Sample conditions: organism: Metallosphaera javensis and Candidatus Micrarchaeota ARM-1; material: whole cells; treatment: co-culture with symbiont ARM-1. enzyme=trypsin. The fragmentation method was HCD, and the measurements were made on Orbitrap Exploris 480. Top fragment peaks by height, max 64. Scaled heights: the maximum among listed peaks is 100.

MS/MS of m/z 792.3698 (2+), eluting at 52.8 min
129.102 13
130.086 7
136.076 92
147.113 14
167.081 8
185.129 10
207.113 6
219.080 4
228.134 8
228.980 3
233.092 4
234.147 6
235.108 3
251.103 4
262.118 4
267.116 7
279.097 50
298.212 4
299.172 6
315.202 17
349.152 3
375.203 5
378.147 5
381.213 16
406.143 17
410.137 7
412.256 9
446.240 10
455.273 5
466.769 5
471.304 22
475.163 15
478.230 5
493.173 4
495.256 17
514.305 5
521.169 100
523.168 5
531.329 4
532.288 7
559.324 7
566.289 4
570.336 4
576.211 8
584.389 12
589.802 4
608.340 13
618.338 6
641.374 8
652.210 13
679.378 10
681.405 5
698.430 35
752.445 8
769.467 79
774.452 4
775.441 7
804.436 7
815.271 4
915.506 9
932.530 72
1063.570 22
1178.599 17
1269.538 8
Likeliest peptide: (pyro)-QMYDMYANLRPAK (medium); or (pyro)-QMYDMYANIRPAK (very low)
The I/L forms fit the peaks equally well.
Identified fragments (best match):
* 129.102 = y1-H2O
* 130.086 = y1-NH3
* 136.076 = immonium Y
* 147.113 = y1
* 207.113 = int YA-CO
* 228.134 = int NL
* 235.108 = int YA
* 251.103 = int YD-CO
* 279.097 = int YD
* 299.172 = int ANL
* 315.202 = y3
* 349.152 = int YAN
* 378.147 = a3
* 406.143 = b3
* 410.137 = int MYD
* 455.273 = int ANLR
* 466.769 = y8++
* 471.304 = y4
* 493.173 = a4
* 521.169 = b4
* 532.288 = y9++
* 584.389 = y5
* 589.802 = y10++
* 652.210 = b5
* 681.405 = y6-NH3
* 698.430 = y6
* 752.445 = y7-NH3
* 769.467 = y7
* 815.271 = b6
* 915.506 = y8-NH3
* 932.530 = y8
* 1063.570 = y9
* 1178.599 = y10
* 1269.538 = b10